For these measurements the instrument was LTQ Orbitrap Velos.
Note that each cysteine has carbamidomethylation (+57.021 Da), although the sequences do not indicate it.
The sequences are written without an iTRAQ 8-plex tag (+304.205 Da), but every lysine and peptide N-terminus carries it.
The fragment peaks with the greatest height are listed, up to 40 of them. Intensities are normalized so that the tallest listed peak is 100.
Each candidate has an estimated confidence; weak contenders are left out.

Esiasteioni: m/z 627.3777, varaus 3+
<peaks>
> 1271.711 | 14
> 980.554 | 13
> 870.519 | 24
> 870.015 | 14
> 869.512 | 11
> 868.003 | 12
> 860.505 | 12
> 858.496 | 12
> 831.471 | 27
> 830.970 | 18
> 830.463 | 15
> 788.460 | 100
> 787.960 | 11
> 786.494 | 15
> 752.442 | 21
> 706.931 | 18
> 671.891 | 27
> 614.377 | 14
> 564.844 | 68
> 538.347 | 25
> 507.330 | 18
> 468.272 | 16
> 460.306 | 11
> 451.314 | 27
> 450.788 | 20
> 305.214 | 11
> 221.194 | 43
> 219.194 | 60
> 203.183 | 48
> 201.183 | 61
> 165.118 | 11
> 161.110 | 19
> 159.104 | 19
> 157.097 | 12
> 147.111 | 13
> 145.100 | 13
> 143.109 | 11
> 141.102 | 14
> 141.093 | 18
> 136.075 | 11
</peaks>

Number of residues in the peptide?
Number of residues: 8.

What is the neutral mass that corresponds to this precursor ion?
1879.111 Da, calculated as (m/z − 1.00728) × 3.

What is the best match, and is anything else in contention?
YKIDVDSK (prob. 0.99)

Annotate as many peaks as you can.
b4++ = 564.844, b6++ = 671.891, y1+ = 451.314, y2+ = 538.347, y4+ = 752.442, b2++ = 450.788, y7++ = 706.931, b3++ = 507.330, b1+ = 468.272, b5++ = 614.377, y6+ = 980.554, Y immonium = 136.075, whole tag = 305.214

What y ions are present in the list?
y1, y2, y4, y6 and y7.

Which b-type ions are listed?
b1, b2, b3, b4, b5 and b6.